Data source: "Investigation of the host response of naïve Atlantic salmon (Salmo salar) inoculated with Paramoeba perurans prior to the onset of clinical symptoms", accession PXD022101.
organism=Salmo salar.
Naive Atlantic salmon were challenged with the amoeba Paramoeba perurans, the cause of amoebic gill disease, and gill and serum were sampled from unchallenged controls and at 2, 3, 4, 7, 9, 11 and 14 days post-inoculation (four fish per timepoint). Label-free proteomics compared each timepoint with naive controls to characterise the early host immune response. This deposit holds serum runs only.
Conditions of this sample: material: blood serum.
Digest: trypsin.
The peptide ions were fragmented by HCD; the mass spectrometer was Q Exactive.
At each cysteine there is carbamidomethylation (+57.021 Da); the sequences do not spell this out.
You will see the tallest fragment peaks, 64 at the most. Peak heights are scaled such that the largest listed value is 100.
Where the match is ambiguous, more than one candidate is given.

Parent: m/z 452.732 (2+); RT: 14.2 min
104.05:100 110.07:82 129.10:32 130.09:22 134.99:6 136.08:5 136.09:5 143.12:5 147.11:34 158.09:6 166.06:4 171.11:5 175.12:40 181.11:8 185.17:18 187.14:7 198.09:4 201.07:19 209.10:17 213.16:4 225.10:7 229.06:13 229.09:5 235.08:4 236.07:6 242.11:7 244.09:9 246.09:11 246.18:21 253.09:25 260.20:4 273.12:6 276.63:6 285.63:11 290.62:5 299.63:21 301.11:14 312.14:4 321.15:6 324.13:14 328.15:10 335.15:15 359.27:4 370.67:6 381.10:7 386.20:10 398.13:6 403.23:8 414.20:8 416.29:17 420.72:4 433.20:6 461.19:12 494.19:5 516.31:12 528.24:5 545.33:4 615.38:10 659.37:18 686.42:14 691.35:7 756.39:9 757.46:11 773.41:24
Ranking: {"MNNEGLVK": 0.99}
Formula: C37H65N11O13S
Share of listed intensity explained: 39%
Backbone bonds with an ion: 7 of 7
From protein: Apolipoprotein B-100 (apoba, A0A1S3SQ44)
Position in protein: 1769-1776
Precursor neutral mass: 903.449 Da
Assignments: 104.05: M immonium, 147.11: y1, 129.10: y1-H2O, 773.41: y7, 130.09: y1-NH3, 246.18: y2, 659.37: y6, 416.29: y4, 301.11: int. NEG, 229.06: b2-NH3, 246.09: b2, 756.39: y7-NH3, 414.20: int. NEGL, 359.27: y3, 545.33: y5